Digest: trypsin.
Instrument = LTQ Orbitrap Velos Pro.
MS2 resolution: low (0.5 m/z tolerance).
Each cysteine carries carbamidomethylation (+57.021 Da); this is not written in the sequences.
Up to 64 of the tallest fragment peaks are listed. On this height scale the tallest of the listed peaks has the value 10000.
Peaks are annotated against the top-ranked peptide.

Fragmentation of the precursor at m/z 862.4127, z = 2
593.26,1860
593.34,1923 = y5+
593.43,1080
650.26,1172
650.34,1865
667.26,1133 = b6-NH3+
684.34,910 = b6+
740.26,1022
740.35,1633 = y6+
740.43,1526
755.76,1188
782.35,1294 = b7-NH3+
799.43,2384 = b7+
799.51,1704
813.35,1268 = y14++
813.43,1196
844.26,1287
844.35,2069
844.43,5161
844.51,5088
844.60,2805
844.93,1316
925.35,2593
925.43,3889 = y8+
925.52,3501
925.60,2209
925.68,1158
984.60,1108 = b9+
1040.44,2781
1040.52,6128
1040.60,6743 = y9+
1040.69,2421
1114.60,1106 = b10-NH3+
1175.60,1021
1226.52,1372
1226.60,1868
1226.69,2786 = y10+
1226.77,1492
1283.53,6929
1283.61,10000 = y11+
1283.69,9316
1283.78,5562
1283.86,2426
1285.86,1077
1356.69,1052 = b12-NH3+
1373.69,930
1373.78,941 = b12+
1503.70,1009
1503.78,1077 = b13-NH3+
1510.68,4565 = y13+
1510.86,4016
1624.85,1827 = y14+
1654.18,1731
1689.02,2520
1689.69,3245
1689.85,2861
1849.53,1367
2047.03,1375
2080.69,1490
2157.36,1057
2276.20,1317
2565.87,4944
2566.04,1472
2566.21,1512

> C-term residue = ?
The residue is lysine (K).

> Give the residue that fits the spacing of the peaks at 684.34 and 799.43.
The gap is 115.09, which matches aspartate (D), residue mass 115.03.

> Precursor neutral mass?
From (m/z − 1.00728) × 2 we get 1722.811 Da.

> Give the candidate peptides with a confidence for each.
VNNIGWDGQFNQFGK
Estimated probability: 99%

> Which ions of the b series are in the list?
b6, b7, b9 and b12.

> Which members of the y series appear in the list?
y5, y6, y8, y9, y10, y11, y13 and y14.

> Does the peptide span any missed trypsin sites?
The peptide contains none.

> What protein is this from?
Membrane protein (TS59_0639, A0AAE2EHA5, Mycoplasma mycoides), residues 414 to 428.